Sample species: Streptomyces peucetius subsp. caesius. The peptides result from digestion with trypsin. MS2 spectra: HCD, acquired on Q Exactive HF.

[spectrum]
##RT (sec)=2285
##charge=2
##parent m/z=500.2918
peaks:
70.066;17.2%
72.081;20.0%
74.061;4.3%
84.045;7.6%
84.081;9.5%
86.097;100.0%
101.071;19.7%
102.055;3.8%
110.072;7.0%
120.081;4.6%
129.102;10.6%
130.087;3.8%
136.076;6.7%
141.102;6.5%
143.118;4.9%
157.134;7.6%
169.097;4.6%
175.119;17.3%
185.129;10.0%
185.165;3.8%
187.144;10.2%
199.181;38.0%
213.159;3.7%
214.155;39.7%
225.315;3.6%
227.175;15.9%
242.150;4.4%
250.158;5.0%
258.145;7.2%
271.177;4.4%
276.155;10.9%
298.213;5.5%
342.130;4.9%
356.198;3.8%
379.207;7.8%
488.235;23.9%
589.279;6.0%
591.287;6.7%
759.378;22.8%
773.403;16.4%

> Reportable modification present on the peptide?
None.

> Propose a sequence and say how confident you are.
LLALTPDEK
Estimated confidence: 99%
Other contenders: nothing close

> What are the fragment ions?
{"imm P": 70.066, "imm T": 74.061, "imm E-H2O": 84.045, "imm K-NH3": 84.081, "imm L/I": 86.097, "imm E": 102.055, "y1-H2O": 129.102, "y1-NH3": 130.087, "int(LA-CO)": 157.134, "int(LA)": 185.129, "a2": 199.181, "b2": 227.175, "y2-H2O": 258.145, "y2": 276.155, "b3": 298.213, "int(PDE)": 342.130, "y4": 488.235, "y5": 589.279, "y7": 773.403}

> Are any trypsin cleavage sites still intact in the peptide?
The peptide contains none.

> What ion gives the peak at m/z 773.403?
m/z 773.403 = y7; the last 7 residues (ALTPDEK), charge 1+.

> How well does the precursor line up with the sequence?
The m/z should be 500.2897 in theory, so the error is +4.2 ppm.